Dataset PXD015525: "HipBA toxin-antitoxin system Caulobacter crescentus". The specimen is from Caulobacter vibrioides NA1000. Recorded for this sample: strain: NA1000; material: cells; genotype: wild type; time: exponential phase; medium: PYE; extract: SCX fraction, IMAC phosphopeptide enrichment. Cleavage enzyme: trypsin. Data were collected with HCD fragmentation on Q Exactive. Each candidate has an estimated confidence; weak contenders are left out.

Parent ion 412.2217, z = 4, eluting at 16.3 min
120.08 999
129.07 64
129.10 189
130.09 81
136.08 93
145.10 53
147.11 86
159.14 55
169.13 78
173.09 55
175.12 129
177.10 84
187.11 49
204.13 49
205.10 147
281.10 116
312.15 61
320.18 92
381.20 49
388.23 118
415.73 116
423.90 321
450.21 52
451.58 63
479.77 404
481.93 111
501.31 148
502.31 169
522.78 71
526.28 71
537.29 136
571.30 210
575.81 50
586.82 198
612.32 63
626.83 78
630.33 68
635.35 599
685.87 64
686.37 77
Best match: FGATPVDERVVRDGK, 0.99
PTMs: none
Formula: C71H116N22O23
Intensity explained: 68%
Bond coverage: 8 of 14
Protein: AraC-family transcriptional regulator (CCNA_01858, A0A0H3C7L0)
Residues: 211-225
Taxon: Caulobacter vibrioides
Neutral mass: 1644.858 Da
Order not shown by the fragments: F1-G2, E8-D13
What each peak is:
120.08 999 imm(F)
129.07 64 int GA
129.10 189 y1-H2O
130.09 81 y1-NH3
136.08 93 ?
145.10 53 int AT-CO
147.11 86 y1
159.14 55 ?
169.13 78 ?
173.09 55 int AT
175.12 129 ?
177.10 84 a2
187.11 49 y2-NH3
204.13 49 y2
205.10 147 b2
281.10 116 ?
312.15 61 int PVD
320.18 92 y8(3+)
381.20 49 ?
388.23 118 ?
415.73 116 ?
423.90 321 y11(3+)
450.21 52 ?
451.58 63 ?
479.77 404 y8(2+)
481.93 111 ?
501.31 148 ?
502.31 169 ?
522.78 71 ?
526.28 71 ?
537.29 136 y9(2+)
571.30 210 ?
575.81 50 ?
586.82 198 y10(2+)
612.32 63 ?
626.83 78 y11-NH3(2+)
630.33 68 ?
635.35 599 y11(2+)
685.87 64 y12(2+)
686.37 77 y12(2+) iso1